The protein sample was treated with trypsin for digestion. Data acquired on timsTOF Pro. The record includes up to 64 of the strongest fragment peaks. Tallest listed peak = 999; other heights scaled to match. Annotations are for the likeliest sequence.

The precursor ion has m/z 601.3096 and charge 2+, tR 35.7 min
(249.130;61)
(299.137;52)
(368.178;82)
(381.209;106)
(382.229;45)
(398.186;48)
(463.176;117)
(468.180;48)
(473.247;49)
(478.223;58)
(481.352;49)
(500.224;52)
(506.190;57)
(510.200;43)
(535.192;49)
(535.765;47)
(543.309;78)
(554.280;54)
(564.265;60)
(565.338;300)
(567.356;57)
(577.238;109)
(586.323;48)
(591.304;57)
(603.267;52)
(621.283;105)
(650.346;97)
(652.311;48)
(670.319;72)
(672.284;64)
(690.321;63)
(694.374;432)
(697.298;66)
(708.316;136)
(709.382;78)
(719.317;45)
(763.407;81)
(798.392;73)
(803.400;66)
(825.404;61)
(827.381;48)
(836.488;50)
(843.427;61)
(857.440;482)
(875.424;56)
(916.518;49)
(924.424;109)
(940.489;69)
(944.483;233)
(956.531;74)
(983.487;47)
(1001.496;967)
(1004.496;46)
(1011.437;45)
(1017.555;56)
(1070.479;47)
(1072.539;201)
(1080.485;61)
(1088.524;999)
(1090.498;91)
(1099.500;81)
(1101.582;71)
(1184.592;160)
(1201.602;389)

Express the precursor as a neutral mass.
1200.605 Da, the result of (m/z minus 1.00728) times 2.

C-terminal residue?
Lysine, written K.

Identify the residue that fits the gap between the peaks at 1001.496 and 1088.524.
A residue mass of 87.032, that of serine (S), matches the observed gap of 87.028.

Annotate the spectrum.
1088.524: y10
1001.496: y9
857.440: y7
694.374: y6
1201.602: parent
565.338: y5
944.483: y8
708.316: b7
381.209: y3
803.400: b8-18
690.321: b7-18
535.765: y10-18^2
983.487: y9-18

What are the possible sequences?
LSGSYEALFSK
Conf.: 0.99

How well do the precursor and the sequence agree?
The calculated m/z comes out at 601.3086, for an error of +1.7 ppm.